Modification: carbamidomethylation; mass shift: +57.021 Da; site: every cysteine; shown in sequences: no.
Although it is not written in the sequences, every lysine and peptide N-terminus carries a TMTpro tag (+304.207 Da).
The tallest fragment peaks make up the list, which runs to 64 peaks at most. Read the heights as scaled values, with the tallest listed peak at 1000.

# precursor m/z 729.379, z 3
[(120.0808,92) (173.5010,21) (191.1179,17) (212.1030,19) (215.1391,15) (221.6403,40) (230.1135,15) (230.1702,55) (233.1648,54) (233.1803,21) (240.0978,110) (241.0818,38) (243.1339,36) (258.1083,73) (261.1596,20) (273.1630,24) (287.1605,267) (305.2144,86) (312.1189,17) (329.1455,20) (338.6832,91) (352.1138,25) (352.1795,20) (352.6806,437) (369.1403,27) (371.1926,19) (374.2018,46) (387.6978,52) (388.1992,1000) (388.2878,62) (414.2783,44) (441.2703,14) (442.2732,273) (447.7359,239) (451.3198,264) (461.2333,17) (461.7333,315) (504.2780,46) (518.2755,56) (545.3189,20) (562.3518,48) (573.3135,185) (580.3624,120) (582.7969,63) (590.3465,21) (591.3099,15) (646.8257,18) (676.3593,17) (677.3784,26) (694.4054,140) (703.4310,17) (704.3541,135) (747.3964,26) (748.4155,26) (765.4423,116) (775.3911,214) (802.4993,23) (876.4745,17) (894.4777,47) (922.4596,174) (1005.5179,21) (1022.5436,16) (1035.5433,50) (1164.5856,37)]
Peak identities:
- 451.3198: y1 +K
- 580.3624: y2 +E
- 694.4054: y3 +N
- 765.4423: y4 +A
- 894.4777: y5 +E
- 1022.5436: y6 +Q
- 442.2732: b1 +H
- 221.6403: b1++
- 573.3135: b2 +M
- 287.1605: b2++
- 704.3541: b3 +M
- 352.6806: b3++
- 775.3911: b4 +A
- 388.1992: b4++
- 922.4596: b5 +F
- 461.7333: b5++
- 1035.5433: b6 +I
- 518.2755: b6++
- 1164.5856: b7 +E
- 582.7969: b7++
- 646.8257: b8++ +Q
- 562.3518: y2-H2O
- 677.3784: y3-NH3
- 748.4155: y4-NH3
- 876.4745: y5-H2O
- 1005.5179: y6-NH3
- 414.2783: a1
- 545.3189: a2
- 676.3593: a3
- 747.3964: a4
- 215.1391: internal IE-CO
- 230.1135: internal EQ-CO
- 233.1648: internal FI-CO
- 240.0978: internal EQ-H2O
- 243.1339: internal IE
- 258.1083: internal EQ
- 261.1596: internal FI
- 329.1455: internal QEA
- 371.1926: internal IEQ
- 120.0808: immonium F
- 305.2144: intact tag
Proposed sequence: HMMAFIEQEANEK [0.99]
Modifications: only the fixed ones
Observed mass: 2185.115 Da
Stretches of unproven order: none

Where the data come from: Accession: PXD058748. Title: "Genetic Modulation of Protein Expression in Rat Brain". The biological material was derived from Rattus norvegicus. Experimental condition: material: whole brain. Enzyme: trypsin. Recorded with HCD fragmentation (instrument: Orbitrap Fusion).